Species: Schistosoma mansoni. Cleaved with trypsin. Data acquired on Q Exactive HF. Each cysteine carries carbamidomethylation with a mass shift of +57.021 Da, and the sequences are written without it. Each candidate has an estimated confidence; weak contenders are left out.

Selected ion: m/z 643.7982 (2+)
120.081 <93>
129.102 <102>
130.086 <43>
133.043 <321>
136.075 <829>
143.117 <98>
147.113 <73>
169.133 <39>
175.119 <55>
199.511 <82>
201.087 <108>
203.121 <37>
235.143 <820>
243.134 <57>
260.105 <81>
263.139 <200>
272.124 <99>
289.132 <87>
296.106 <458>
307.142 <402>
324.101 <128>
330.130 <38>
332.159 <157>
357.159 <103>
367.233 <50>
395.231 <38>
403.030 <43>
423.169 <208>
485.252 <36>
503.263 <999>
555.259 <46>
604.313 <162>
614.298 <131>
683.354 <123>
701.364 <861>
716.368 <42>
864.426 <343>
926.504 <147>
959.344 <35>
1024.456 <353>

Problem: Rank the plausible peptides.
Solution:
- YVCYPTPVCK, probability 0.99

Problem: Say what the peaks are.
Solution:
147.113 → y1
307.142 → y2
503.263 → y4
604.313 → y5
701.364 → y6
864.426 → y7
1024.456 → y8
263.139 → b2
423.169 → b3
129.102 → y1-H2O
130.086 → y1-NH3
289.132 → y2-H2O
485.252 → y4-H2O
683.354 → y6-H2O
235.143 → a2
260.105 → int(VC)
296.106 → int(CY-CO)
324.101 → int(CY)
357.159 → int(PVC)
395.231 → int(PTPV)
555.259 → int(PTPVC)
133.043 → C(cam) immonium
136.075 → Y immonium

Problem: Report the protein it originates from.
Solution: Integrin (A0A5K4F239), residues 776 to 785; the same sequence is also encoded elsewhere (other genes: 1).

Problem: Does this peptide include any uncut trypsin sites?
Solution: No missed cleavages.

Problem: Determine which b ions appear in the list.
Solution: b2 and b3.

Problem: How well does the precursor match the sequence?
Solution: m/z calculated: 643.7990. Resulting error: -1.3 ppm.